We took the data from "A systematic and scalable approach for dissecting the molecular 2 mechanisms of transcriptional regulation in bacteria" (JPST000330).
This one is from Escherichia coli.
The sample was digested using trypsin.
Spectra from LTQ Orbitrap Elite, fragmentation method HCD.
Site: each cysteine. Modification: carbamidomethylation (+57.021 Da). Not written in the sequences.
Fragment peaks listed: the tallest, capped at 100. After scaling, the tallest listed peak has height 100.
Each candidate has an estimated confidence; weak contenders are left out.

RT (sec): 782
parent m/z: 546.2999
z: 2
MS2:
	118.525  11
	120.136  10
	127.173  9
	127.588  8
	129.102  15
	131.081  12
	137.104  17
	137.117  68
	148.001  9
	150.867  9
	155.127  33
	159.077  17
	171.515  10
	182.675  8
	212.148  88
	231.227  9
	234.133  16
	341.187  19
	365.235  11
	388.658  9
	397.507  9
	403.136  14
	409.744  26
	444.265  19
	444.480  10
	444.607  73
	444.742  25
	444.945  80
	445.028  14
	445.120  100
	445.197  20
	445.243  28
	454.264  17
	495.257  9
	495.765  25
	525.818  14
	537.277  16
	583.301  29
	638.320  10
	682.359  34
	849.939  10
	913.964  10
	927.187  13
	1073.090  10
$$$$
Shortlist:
1. TGDK(+8.01)VELEGK(+8.01)	0.99
Bonds covered: 9 of 9
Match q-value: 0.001
Protein match: Integration host factor subunit beta (ihfB, P0A6Y3)
Precursor neutral mass: 1090.585 Da
Order not fixed by the main ion series: none
Interpreted peaks: [(155.127, "y1"), (212.148, "y2"), (341.187, "y3"), (454.264, "y4"), (583.301, "y5"), (682.359, "y6"), (409.744, "y7^2+"), (495.765, "y9^2+"), (159.077, "b2"), (638.320, "b6"), (137.117, "y1-H2O"), (131.081, "a2"), (537.277, "precursor-H2O^2+")]